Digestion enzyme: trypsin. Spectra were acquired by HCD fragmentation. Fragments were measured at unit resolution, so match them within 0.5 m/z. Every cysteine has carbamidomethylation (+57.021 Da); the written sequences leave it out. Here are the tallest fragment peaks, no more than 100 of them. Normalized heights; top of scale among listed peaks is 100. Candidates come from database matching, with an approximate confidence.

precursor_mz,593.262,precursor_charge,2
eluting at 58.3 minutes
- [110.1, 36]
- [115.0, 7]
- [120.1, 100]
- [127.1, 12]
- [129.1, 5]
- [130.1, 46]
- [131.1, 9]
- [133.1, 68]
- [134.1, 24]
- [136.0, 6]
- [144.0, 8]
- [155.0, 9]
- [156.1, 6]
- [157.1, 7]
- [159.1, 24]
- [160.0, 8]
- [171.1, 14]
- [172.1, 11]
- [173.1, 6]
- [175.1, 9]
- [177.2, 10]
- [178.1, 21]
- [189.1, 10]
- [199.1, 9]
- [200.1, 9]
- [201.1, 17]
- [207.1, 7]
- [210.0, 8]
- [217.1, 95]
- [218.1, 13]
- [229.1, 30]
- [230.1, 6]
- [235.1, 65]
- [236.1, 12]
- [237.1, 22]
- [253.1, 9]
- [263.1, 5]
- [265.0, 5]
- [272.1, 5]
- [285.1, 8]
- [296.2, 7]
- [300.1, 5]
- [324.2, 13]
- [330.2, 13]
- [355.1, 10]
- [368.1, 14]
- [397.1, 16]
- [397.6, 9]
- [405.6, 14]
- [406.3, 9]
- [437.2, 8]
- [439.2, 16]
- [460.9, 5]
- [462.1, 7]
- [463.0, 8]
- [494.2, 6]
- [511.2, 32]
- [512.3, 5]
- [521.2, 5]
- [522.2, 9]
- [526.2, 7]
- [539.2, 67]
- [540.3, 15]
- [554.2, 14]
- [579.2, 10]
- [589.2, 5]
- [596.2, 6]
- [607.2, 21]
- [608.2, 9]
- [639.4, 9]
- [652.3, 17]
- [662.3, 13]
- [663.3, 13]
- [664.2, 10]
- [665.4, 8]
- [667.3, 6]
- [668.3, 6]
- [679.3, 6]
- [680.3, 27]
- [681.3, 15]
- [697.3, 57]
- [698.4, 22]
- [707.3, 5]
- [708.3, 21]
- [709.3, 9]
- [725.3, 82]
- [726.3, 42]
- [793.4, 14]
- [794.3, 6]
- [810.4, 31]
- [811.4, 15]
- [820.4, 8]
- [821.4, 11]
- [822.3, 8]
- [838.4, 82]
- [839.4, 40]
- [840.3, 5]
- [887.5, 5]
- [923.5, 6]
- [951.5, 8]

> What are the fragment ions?
y1 +T	120.1
y2 +D	235.1
b2 +GN	172.1
b5 +DDH	539.2
b6 +W	725.3
b7 +I	838.4
b8 +I	951.5
y2-18	217.1
y3-18	330.2
b2-17	155.0
b5-18	521.2
b5-17	522.2
b6-18	707.3
b6-17	708.3
b7-18	820.4
a2	144.0
a8	923.5
imm(H)	110.1
imm(W)	159.1
b5+i	540.3
b6-17+i	709.3
b6+i	726.3
b7+i	839.4

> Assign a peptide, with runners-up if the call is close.
GNDDHWIIDT
Assignment confidence: confident, 98%
Lower-ranked matches: none close

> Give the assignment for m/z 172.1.
The signal at m/z 172.1 corresponds to b2, namely the first 2 residues (GN), charge 1+.

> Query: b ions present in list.
b2, b5, b6, b7 and b8.

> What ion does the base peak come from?
At m/z 120.1 the ion is y1, which denotes the last residue (T), charge 1+.

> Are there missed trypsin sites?
No site was missed.